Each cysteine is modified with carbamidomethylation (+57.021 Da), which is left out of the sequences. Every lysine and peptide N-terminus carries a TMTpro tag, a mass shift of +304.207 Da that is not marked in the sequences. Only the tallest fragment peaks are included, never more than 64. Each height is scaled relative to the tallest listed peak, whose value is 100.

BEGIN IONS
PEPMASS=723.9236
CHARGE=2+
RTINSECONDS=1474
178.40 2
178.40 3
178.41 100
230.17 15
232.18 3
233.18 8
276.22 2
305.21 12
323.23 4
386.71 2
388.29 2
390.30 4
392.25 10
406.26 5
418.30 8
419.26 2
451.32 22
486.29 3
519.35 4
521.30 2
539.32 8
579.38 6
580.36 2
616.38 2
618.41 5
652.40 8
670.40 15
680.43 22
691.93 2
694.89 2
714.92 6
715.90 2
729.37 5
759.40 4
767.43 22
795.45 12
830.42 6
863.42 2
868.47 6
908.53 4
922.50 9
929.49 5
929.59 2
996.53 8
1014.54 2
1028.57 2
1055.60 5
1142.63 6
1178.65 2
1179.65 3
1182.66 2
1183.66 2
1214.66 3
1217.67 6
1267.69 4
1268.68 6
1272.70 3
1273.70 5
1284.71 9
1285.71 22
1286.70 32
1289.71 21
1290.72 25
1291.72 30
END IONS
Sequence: SFIDTQK
Estimated confidence: very high
Could also be: none in contention
Modified residues: only the fixed ones | Monoisotopic mass: 1445.8375 Da | Precursor mass error: -3.4 ppm | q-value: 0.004 | Source protein: DNA replication licensing factor MCM2 (MCM2, P49736) | Protein's organism: Homo sapiens | Precursor neutral mass: 1445.833 Da | Termini: one end was not made by the enzyme | Residues whose order the peaks leave open: none
Peak labels:
cleaved tag 305.21
b1 392.25
y1 451.32
b2-18 521.30
b2 539.32
y2 579.38
b3 652.40
y3 680.43
parent-18(2+) 714.92
b4 767.43
y4 795.45
b5 868.47
y5 908.53
b6 996.53
y6 1055.60

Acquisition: Sample: Homo sapiens. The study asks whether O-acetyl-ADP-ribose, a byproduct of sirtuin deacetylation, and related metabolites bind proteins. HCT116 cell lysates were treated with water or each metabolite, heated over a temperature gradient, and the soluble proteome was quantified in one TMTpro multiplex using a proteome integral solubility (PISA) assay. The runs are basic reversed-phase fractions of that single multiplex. The sample: strain: HCT116; material: cell lysate; extract: soluble fraction after 48-58 °C heat gradient; multiplexed treatments: water control, O-acetyl-ADP-ribose, ADP-ribose, nicotinamide, NAD, AMP (1 mM each). The enzyme used for digestion was trypsin. Note that the data were acquired on Orbitrap Fusion Lumos with HCD fragmentation.